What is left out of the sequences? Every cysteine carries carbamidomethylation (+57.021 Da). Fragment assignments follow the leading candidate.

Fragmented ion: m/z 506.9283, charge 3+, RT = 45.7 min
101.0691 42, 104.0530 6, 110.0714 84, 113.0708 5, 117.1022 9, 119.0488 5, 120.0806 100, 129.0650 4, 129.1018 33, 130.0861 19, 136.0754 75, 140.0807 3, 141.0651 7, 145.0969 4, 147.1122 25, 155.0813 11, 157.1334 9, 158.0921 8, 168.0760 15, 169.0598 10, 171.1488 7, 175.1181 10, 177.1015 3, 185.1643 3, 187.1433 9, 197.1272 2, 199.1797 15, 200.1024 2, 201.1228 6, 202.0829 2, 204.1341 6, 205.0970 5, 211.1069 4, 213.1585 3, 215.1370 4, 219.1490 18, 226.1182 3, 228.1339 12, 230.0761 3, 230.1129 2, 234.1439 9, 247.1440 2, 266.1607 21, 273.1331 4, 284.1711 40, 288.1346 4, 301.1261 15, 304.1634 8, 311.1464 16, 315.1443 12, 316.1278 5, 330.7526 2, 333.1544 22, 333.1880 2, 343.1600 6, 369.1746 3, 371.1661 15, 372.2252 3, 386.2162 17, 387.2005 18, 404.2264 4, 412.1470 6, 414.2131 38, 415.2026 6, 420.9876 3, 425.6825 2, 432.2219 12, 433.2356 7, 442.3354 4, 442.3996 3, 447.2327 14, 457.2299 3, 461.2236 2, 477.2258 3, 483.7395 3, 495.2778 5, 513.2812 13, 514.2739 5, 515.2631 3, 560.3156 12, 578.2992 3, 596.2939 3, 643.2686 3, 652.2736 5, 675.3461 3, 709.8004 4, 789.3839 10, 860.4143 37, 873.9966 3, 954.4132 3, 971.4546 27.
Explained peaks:
mz,ion
147.1122,y1
284.1711,y2
447.2327,y3
560.3156,y4
675.3461,y5
789.3839,y6
860.4143,y7
333.1544,b3
432.2219,b4
129.1018,y1-H2O
130.0861,y1-NH3
266.1607,y2-H2O
971.4546,y8-NH3
168.0760,b2-H2O
169.0598,b2-NH3
315.1443,b3-H2O
316.1278,b3-NH3
414.2131,b4-H2O
513.2812,b5-H2O
101.0691,a1
158.0921,a2
404.2264,a4
177.1015,GF-CO internal
200.1024,QA internal
202.0829,ND-CO internal
205.0970,GF internal
219.1490,FV-CO internal
228.1339,VQ internal
230.0761,ND internal
247.1440,FV internal
273.1331,YH-CO internal
301.1261,YH internal
304.1634,GFV internal
343.1600,NDL internal
110.0714,imm. H
120.0806,imm. F
136.0754,imm. Y
Call: QGFVVQANDLYHK
Match confidence: 0.99
Modified residues: none; Precursor error: +0.3 ppm; Bonds covered: 9 of 12; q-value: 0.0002

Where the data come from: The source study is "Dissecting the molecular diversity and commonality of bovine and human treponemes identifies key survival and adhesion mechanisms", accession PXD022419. Sample details: material: cell pellet. Digestion was done with trypsin. Data were collected on Q Exactive.